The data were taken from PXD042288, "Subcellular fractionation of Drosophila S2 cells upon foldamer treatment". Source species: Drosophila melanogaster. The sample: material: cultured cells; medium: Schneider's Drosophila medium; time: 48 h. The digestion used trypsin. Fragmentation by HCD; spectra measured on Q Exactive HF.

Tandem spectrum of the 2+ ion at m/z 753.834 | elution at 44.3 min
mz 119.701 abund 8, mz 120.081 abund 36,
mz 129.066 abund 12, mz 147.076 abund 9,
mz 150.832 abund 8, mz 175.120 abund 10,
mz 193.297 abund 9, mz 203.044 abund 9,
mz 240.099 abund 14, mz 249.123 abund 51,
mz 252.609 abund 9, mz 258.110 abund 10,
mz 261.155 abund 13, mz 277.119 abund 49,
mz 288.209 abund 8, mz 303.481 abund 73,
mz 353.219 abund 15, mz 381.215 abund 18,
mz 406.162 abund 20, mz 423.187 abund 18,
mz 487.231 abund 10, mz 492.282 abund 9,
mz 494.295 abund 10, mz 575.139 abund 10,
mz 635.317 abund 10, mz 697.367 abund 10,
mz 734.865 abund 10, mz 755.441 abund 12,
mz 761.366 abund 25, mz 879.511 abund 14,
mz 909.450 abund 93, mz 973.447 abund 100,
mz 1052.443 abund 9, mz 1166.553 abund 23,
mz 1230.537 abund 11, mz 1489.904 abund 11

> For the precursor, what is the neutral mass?
A neutral mass of 1505.653 Da follows from (m/z − 1.00728) × 2.

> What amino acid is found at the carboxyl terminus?
Arginine, R.

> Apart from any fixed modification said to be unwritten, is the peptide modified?
Yes. Reportable: oxidation on M8.

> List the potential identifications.
1. FEEQPDYM[Oxidation]YLR (99%)

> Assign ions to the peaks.
- y1, 175.120
- y5, 761.366
- y7, 973.447
- y7^2, 487.231
- y9, 1230.537
- b2, 277.119
- b3, 406.162
- y5-CH4SO, 697.367
- y7-CH4SO, 909.450
- y9-CH4SO, 1166.553
- a2, 249.123
- int EQ-H2O, 240.099
- int EQ, 258.110
- imm. F, 120.081

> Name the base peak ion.
m/z: 973.447 | Ion: y7 | Description: the last 7 residues (PDYMYLR), charge 1+

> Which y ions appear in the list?
y1, y5, y7 and y9.

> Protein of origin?
Casein kinase I isoform alpha (CkIalpha, P54367), residues 271 to 281.